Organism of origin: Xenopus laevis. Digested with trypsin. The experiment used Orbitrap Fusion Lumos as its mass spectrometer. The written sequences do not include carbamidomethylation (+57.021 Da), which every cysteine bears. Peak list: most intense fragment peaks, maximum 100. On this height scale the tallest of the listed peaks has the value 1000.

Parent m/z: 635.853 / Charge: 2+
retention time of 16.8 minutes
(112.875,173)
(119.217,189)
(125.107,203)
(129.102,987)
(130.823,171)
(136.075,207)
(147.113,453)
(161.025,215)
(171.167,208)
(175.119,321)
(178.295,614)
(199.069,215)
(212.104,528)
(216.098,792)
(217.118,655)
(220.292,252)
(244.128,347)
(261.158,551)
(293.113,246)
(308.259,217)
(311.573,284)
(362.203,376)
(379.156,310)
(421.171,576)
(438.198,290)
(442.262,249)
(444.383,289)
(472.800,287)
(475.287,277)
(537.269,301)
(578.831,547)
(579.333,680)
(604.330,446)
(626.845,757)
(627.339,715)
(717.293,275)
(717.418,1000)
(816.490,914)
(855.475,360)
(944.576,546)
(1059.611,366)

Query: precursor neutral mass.
1269.691 Da, the result of (m/z minus 1.00728) times 2.

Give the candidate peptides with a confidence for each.
1. NPDKVLELTNK, confident

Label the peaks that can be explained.
y1 at 147.11, y2 at 261.16, y3 at 362.20, y4 at 475.29, y5 at 604.33, y6 at 717.42, y7 at 816.49, y8 at 944.58, y8 2+ at 472.80, y9 at 1059.61, y10 2+ at 578.83, b2 at 212.10, y1-H2O at 129.10, y2-NH3 at 244.13, b4-NH3 at 438.20, b5-NH3 at 537.27, precursor-H2O 2+ at 626.85, precursor-NH3 2+ at 627.34, int(TN) at 216.10, y10 2+ iso1 at 579.33

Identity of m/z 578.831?
m/z 578.831 = y10 2+; the last 10 residues (PDKVLELTNK), charge 2+.

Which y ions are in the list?
y1, y2, y3, y4, y5, y6, y7, y8, y9 and y10.

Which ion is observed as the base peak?
The peak at m/z 717.418 comes from y6, that is, the last 6 residues (LELTNK), charge 1+.

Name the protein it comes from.
Nuclear pore complex protein Nup93 (nup93, Q7ZX96), residues 635 to 645.